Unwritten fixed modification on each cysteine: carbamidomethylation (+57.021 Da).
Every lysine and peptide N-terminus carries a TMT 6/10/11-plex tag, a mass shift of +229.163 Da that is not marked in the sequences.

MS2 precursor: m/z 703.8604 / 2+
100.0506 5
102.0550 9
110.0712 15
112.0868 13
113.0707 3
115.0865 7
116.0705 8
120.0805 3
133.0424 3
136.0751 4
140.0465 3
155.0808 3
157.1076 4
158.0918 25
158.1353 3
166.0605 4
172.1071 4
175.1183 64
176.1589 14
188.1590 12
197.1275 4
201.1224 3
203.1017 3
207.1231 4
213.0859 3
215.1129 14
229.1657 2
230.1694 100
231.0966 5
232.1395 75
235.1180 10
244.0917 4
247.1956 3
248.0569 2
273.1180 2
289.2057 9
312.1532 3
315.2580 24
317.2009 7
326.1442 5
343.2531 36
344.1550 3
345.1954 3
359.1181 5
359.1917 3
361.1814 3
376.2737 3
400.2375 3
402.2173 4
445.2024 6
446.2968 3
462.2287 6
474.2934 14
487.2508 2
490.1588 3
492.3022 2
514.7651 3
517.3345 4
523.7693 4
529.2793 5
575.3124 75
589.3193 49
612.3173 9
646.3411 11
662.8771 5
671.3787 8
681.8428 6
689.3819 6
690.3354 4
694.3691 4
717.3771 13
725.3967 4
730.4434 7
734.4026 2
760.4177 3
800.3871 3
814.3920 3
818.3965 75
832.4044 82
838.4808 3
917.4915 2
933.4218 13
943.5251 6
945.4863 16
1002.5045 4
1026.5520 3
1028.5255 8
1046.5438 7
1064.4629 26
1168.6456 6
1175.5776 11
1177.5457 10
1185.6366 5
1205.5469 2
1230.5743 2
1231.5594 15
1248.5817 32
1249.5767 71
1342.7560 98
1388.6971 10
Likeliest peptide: LMDGADLTEGR
P(correct): 0.99
Not ruled out: none
Error: -0.8 ppm | Intensity explained: 62% | Bonds covered: 10 of 10 | Species: Nematostella vectensis | Precursor neutral mass: 1405.706 Da | Residues the ladder does not order: none
Marked peaks: {"175.1183": "y1", "232.1395": "y2", "361.1814": "y3", "462.2287": "y4", "575.3124": "y5", "690.3354": "y6", "818.3965": "y8", "933.4218": "y9", "1064.4629": "y10", "343.2531": "b1", "474.2934": "b2", "589.3193": "b3", "646.3411": "b4", "717.3771": "b5", "832.4044": "b6", "945.4863": "b7", "1046.5438": "b8", "1175.5776": "b9", "157.1076": "y1-H2O", "158.0918": "y1-NH3", "215.1129": "y2-NH3", "344.1550": "y3-NH3", "445.2024": "y4-NH3", "800.3871": "y8-H2O", "814.3920": "b6-H2O", "1028.5255": "b8-H2O", "315.2580": "a1", "446.2968": "a2", "689.3819": "a5", "917.4915": "a7", "203.1017": "internal TE-CO", "213.0859": "internal TE-H2O", "231.0966": "internal TE", "244.0917": "internal DGA", "359.1181": "internal DGAD", "102.0550": "imm. E", "112.0868": "imm. R-NH3", "230.1694": "cleaved tag"}

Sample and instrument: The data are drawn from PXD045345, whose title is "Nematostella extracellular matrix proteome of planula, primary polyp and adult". This one is from Nematostella vectensis. Sample conditions: material: decellularized mesoglea (extracellular matrix). Peptides were produced with trypsin as the protease. Mass spectrometer: Q Exactive.